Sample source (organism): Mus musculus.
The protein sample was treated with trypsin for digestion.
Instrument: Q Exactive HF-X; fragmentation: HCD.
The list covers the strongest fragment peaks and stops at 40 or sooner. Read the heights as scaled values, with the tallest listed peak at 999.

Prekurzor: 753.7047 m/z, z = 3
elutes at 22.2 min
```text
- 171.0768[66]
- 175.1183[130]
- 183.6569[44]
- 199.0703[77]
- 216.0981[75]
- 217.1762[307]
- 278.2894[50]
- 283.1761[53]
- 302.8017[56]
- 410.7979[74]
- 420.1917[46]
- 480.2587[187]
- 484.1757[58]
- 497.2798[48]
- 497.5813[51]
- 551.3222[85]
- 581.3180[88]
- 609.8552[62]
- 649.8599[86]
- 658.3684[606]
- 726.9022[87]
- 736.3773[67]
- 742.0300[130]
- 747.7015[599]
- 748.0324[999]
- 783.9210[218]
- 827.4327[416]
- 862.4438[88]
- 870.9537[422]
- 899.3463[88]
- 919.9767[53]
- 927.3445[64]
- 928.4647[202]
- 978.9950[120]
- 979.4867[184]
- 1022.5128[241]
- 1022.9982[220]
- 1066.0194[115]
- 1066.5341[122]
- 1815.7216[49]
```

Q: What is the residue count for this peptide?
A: 23 residues long.

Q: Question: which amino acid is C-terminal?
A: R, that is, arginine.

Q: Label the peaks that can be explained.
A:
- 175.1183: y1
- 609.8552: y12++
- 658.3684: y13++
- 726.9022: y14++
- 783.9210: y16++
- 827.4327: y17++
- 870.9537: y18++
- 928.4647: y19++
- 978.9950: y20++
- 1022.5128: y21++
- 1066.0194: y22++
- 216.0981: b2
- 649.8599: y13-NH3++
- 862.4438: y18-NH3++
- 199.0703: b2-NH3
- 927.3445: b10-NH3
- 747.7015: parent-H2O+++
- 748.0324: parent-NH3+++

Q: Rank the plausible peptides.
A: QSSTDSSGGHPGPRLAGGAQHVR
Estimated probability: 99%

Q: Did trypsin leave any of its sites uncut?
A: 1 found, after R14.

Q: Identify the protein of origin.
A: WW domain-containing transcription regulator protein 1 (Wwtr1, Q9EPK5), residues 64 to 86.

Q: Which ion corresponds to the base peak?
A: The signal at m/z 748.0324 is annotated parent-NH3+++: the whole peptide after loss of ammonia.